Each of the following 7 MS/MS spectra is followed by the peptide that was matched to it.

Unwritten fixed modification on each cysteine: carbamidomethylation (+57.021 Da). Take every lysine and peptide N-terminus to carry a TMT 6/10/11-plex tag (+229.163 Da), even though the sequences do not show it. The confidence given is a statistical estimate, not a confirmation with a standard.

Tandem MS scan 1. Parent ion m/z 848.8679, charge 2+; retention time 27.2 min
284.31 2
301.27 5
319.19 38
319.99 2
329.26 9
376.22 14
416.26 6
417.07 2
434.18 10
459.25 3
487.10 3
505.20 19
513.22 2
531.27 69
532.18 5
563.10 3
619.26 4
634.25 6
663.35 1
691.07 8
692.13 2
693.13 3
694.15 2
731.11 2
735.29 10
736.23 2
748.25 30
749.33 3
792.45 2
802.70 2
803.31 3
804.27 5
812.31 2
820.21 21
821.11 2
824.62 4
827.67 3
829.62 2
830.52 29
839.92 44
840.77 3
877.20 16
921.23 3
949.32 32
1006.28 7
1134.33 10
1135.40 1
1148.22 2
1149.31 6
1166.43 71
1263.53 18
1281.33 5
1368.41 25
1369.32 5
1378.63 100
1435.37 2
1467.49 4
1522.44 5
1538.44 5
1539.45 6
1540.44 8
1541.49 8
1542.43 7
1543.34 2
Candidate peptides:
  VSDCEEGQEDGSR | 99%
Modifications: only the fixed ones; Elemental formula: C62[13C]4H106N19[15N]O30S; From protein: Gene model 561, (NCBI) (Smim26, Q3V460); Position in protein: 37-49; Neutral mass: 1695.721 Da; Order taken from the database: C4-E5, G7-Q8, G11-S12
What each peak is:
- y_3, 319.19
- b_1, 329.26
- b_2, 416.26
- y_4, 434.18
- b_3-H2O, 513.22
- b_3, 531.27
- b_3 iso1, 532.18
- y_5, 563.10
- y_6 or b_4, 691.07
- y_7, 748.25
- y_7 iso1, 749.33
- b_5-NH3, 803.31
- b_5, 820.21
- b_5 iso1, 821.11
- prec-H2O++, 839.92
- y_8, 877.20
- b_6, 949.32
- b_8, 1134.33
- b_8 iso1, 1135.40
- y_10-H2O, 1148.22
- y_10-NH3, 1149.31
- y_10, 1166.43
- b_9, 1263.53
- y_11, 1281.33
- y_12, 1368.41
- y_12 iso1, 1369.32
- b_10, 1378.63
- b_12, 1522.44

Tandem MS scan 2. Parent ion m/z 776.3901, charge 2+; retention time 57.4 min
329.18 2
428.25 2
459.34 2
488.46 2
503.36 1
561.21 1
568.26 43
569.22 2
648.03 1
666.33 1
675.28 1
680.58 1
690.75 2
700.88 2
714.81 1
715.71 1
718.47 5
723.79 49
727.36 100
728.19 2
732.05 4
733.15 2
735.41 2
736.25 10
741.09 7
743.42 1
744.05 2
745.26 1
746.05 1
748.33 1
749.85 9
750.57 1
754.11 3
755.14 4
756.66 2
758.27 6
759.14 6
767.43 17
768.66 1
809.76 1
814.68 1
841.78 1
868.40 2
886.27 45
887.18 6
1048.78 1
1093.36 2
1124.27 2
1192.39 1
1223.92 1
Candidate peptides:
  VVGT[Phospho]PGGSEVGQR | 99%
Modifications: phosphorylation on T4; Elemental formula: C59[13C]4H108N18[15N]O24P; From protein: Amyloid-beta A4 precursor protein-binding family A member 1 (Apba1, B2RUJ5); Position in protein: 330-342; Neutral mass: 1550.766 Da; Order taken from the database: V2-T4, P5-E9, V10-R13
What each peak is:
- b_1, 329.18
- y_4, 459.34
- b_4-H3PO4, 568.26
- b_4-H3PO4 iso1, 569.22
- prec-H3PO4++, 727.36
- prec-H2O++, 767.43
- y_9-H2O, 868.40
- y_9, 886.27
- y_9 iso1, 887.18

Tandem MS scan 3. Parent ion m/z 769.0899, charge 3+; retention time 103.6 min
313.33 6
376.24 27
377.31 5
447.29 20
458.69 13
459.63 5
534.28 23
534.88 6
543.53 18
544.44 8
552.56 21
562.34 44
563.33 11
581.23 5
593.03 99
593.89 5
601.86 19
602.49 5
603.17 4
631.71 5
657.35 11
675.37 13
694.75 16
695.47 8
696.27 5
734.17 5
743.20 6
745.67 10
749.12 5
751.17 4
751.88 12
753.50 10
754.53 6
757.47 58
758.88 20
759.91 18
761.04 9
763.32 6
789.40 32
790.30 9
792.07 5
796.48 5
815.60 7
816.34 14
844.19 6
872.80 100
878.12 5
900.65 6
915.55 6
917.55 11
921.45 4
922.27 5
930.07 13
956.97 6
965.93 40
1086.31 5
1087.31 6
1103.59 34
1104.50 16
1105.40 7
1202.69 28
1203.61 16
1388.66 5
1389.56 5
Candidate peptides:
  QTSGLQASTVWQNLDAK | 99%
Modifications: only the fixed ones; Elemental formula: C95[13C]8H167N25[15N]2O32; From protein: Roundabout homolog 2 (Robo2, Q7TPD3); Position in protein: 678-694; Neutral mass: 2304.248 Da; Order taken from the database: Q1-G4, L5-A7, S8-W11
What each peak is:
- y_1, 376.24
- y_1 iso1, 377.31
- y_2, 447.29
- b_9++ or y_7++, 552.56
- y_3, 562.34
- y_3 iso1, 563.33
- b_10-H2O++ or y_8-H2O++, 593.03
- y_8++ or b_10++, 601.86
- b_4, 603.17
- y_4-H2O, 657.35
- y_4, 675.37
- b_11++, 694.75
- b_12++, 758.88
- y_5, 789.40
- y_5 iso1, 790.30
- b_14++, 872.80
- b_7, 915.55
- y_6, 917.55
- b_15++, 930.07
- b_16++, 965.93
- y_7 or b_9, 1103.59
- y_8 or b_10, 1202.69
- b_11, 1388.66
- b_11 iso1, 1389.56

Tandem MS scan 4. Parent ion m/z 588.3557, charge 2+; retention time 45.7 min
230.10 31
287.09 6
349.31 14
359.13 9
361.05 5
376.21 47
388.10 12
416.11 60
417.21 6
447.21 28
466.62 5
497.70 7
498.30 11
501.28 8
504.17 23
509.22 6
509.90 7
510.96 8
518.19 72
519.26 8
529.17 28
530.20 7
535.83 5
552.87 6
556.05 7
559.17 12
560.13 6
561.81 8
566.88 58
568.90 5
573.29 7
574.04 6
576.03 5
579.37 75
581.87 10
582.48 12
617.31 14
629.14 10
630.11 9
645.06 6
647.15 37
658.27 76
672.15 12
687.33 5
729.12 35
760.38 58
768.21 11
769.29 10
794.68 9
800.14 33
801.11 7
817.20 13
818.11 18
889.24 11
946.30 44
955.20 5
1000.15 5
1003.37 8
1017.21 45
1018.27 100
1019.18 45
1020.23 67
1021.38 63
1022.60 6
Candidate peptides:
  GELEAAK | 98%
Modifications: only the fixed ones; Elemental formula: C46[13C]8H92N10[15N]2O16; From protein: C-Jun-amino-terminal kinase-interacting protein 3 (Mapk8ip3, Q9ESN9); Position in protein: 461-467; Neutral mass: 1174.697 Da; Order taken from the database: none
What each peak is:
- b_1, 287.09
- y_1-NH3, 359.13
- y_1, 376.21
- a_2, 388.10
- b_2, 416.11
- b_2 iso1, 417.21
- y_2, 447.21
- a_3 or y_3-NH3, 501.28
- y_3, 518.19
- y_3 iso1, 519.26
- b_3, 529.17
- b_3 iso1, 530.20
- prec-H2O++, 579.37
- y_4, 647.15
- b_4, 658.27
- y_5, 760.38

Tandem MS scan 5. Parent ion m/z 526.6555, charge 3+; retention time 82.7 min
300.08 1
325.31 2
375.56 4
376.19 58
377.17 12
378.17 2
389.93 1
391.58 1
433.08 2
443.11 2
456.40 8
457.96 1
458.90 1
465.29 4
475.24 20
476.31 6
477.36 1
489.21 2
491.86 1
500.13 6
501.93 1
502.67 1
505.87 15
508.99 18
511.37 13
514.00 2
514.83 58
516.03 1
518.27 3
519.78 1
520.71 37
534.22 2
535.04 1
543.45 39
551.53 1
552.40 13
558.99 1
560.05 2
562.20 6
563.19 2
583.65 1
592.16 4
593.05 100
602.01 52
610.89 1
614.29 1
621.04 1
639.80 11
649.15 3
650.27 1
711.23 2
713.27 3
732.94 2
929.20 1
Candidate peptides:
  IVTGLSESSVK | 99%
Modifications: only the fixed ones; Elemental formula: C64[13C]8H126N14[15N]2O22; From protein: Armadillo repeat-containing protein 8 (Armc8, G3X920); Position in protein: 389-399; Neutral mass: 1576.945 Da; Order taken from the database: I1-T3, G4-L5, S6-E7
What each peak is:
- y_4++, 325.31
- y_1, 376.19
- y_1 iso1, 377.17
- y_6++, 433.08
- b_7-H2O++, 456.40
- b_7++, 465.29
- y_2, 475.24
- y_2 iso1, 476.31
- b_8++, 508.99
- y_8++, 518.27
- prec-H2O+++, 520.71
- b_9-H2O++ or b_3, 543.45
- b_9++, 552.40
- y_3, 562.20
- y_3 iso1, 563.19
- b_10-H2O++, 593.05
- b_10++, 602.01
- y_4, 649.15
- y_4 iso1, 650.27
- b_5, 713.27

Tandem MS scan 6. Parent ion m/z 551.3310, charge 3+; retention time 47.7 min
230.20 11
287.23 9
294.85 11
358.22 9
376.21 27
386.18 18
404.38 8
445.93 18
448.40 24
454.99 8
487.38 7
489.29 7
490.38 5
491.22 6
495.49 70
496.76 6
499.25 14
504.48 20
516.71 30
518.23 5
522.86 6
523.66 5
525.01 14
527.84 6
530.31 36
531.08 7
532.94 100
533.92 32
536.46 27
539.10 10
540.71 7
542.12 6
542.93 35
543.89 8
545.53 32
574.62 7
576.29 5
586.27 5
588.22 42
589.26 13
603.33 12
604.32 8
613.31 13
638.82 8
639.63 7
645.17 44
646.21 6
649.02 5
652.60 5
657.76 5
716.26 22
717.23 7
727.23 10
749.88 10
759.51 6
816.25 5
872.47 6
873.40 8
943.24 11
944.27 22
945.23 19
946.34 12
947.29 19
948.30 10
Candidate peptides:
  DHIVLTVGPDK | 99%
Modifications: only the fixed ones; Elemental formula: C69[13C]8H128N16[15N]2O21; From protein: Ribosomal oxygenase 2 (Riox2, Q8CD15); Position in protein: 370-380; Neutral mass: 1650.971 Da; Order taken from the database: D1-L5
What each peak is:
- y_3++, 294.85
- y_1-H2O, 358.22
- y_1, 376.21
- b_5++, 404.38
- b_6-H2O++, 445.93
- b_6++, 454.99
- y_2, 491.22
- b_7-H2O++, 495.49
- b_7++, 504.48
- b_8++, 532.94
- prec-H2O+++, 545.53
- y_3, 588.22
- y_3 iso1, 589.26
- b_10++, 638.82
- y_4, 645.17
- y_4 iso1, 646.21

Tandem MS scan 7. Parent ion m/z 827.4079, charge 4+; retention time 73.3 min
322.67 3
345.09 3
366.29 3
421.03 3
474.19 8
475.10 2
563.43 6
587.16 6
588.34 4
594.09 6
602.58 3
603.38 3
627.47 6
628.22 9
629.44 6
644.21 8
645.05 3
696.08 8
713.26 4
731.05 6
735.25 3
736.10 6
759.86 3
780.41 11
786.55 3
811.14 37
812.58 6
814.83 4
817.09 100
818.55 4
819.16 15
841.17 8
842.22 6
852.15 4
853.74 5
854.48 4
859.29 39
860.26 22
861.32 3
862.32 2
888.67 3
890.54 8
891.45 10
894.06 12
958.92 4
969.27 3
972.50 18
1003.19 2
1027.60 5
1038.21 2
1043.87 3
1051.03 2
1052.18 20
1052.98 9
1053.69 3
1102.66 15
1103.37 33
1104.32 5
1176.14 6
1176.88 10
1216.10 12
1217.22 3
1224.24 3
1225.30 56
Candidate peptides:
  DEIGSQPFTCYFNQHQRPEDVLLQR | 99%
Modifications: only the fixed ones; Elemental formula: C142[13C]4H221N40[15N]O45S; From protein: Calcium-activated potassium channel subunit beta-4 (Kcnmb4, Q9JIN6); Position in protein: 139-163; Neutral mass: 3305.602 Da; Order taken from the database: S5-Q6, C10-Y11, Q14-D20, V21-R25
What each peak is:
- b_1, 345.09
- b_2, 474.19
- b_2 iso1, 475.10
- b_3, 587.16
- y_5, 628.22
- b_4, 644.21
- b_4 iso1, 645.05
- b_5-H2O, 713.26
- y_12++, 759.86
- y_13++, 817.09
- b_6, 859.29
- b_6 iso1, 860.26
- y_14++, 890.54
- y_16++, 1052.18
- y_17++, 1102.66
- b_8, 1103.37
- b_8 iso1, 1104.32
- y_18++, 1176.14

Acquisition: The specimen is from Mus musculus. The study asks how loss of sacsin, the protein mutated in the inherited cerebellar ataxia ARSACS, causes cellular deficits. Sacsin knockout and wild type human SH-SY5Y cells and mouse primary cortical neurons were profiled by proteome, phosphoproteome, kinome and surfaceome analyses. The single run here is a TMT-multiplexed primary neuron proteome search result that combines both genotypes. Proteins were subjected to digestion with trypsin. Spectra were acquired by CID fragmentation. MS2 resolution: low (0.5 m/z tolerance).